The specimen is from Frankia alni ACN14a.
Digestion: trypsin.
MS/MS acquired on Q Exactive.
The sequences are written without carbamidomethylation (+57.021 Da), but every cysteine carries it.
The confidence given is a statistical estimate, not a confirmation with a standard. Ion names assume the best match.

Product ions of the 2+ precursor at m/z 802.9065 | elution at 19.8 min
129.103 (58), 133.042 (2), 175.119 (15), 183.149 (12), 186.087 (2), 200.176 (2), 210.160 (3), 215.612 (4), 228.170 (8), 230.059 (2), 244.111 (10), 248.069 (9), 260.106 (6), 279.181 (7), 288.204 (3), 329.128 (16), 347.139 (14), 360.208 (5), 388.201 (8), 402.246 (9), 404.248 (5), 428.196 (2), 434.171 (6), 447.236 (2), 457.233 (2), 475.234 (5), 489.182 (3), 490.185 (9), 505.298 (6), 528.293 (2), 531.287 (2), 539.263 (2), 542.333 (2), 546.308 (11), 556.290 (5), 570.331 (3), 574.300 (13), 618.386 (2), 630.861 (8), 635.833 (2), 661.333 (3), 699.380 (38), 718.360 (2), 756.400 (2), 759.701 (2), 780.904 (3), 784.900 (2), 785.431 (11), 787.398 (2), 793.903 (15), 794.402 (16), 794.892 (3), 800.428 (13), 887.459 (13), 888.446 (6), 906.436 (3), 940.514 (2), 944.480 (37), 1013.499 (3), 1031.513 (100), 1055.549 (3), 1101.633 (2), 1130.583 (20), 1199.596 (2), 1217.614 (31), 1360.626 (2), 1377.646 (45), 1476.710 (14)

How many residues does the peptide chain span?
15 amino acid residues.

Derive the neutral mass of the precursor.
The expression (m/z − 1.00728) × 2 evaluates to 1603.798 Da.

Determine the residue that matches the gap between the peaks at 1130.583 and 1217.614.
A residue mass of 87.032, that of serine (S), matches the observed gap of 87.031.

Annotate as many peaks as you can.
imm(C(cam)) 133.04; y1 175.12; a2 200.18; b2-H2O 210.16; b2 228.17; internal-CS-H2O 230.06; internal-CS 248.07; internal-VC 260.11; y2 288.20; internal-VCS-H2O 329.13; internal-VCS 347.14; a3 360.21; b3 388.20; y3 402.25; internal-CSVS 434.17; a4 447.24; b4 475.23; y4 531.29; a5 546.31; b5-H2O 556.29; b5 574.30; b6 661.33; y6 699.38; b7 718.36; p-H2O 2+ 793.90; p-NH3 2+ 794.40; y7 800.43; y8 887.46; b9 906.44; y9 944.48; y10-H2O 1013.50; y10 1031.51; y11 1130.58; y12-H2O 1199.60; y12 1217.61; y13-NH3 1360.63; y13 1377.65; y14 1476.71

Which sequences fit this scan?
* KVCSVSGSTPAENIR 99%

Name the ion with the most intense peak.
m/z 1031.513 is labelled y10, which refers to the last 10 residues (SGSTPAENIR), charge 1+.

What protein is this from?
Glutamate binding protein of ABC transporter system (FRAAL5714, Q0RDX0), residues 203 to 217.

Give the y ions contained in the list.
y1, y2, y3, y4, y6, y7, y8, y9, y10, y11, y12, y13 and y14.

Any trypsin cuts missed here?
Cleavage did not occur after K1; the total is 1.